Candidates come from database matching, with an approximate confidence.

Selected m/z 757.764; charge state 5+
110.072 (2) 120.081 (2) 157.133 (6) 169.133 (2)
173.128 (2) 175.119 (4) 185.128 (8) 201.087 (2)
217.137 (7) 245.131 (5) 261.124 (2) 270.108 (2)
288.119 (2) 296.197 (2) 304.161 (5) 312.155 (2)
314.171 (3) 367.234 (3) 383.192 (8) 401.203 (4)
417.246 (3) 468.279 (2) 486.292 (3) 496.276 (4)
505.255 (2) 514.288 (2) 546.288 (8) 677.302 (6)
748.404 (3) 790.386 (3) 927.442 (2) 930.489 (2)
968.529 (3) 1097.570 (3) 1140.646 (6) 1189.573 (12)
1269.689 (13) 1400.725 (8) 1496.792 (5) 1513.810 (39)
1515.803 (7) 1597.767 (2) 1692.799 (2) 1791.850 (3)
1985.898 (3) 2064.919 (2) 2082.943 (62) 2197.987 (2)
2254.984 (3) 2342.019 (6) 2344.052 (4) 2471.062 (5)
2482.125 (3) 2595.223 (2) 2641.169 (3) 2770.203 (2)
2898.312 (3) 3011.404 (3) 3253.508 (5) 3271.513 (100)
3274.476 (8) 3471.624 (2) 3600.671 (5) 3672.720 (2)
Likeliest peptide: IAESIPYLKEGIESGDPGTDDGRFYFHLGDAMQR (almost certain, 99%)
Modifications: none
Calculated mass: 3783.7839 Da
Intensity explained: 63%
Bond coverage: 20 of 33
Species: Homo sapiens
Precursor neutral mass: 3783.784 Da
Residues the ladder does not order: I1-A2, P6-Y7, G11-I12, G18-D21, G22-F26, G29-D30, A31-Q33
Fragment matches: H immonium (110.072), F immonium (120.081), a2 (157.133), y1 (175.119), b2 (185.128), int. AE (201.087), int. PY (261.124), int. GDP (270.108), int. AES (288.119), b3 (314.171), b4-H2O (383.192), b4 (401.203), a5 (486.292), b5-H2O (496.276), y4 (505.255), b5 (514.288), y6 (677.302), y7 (790.386), y8 (927.442), y13 (1597.767), y30++ (1692.799), y17 (1985.898), y18-H2O (2064.919), y18 (2082.943), y19 (2197.987), y20 (2254.984), y21 (2342.019), y22 (2471.062), y24 (2641.169), y25 (2770.203), y26 (2898.312), y27 (3011.404), y29-H2O (3253.508), y29 (3271.513), y31 (3471.624), y32 (3600.671)

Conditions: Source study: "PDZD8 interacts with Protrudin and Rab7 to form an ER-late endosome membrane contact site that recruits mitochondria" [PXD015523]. The sample originates from Homo sapiens. Digestion of the proteins employed trypsin. The instrument was Q Exactive Plus. Processing: isotope clusters collapsed and converted to charge 1; other peaks left as measured.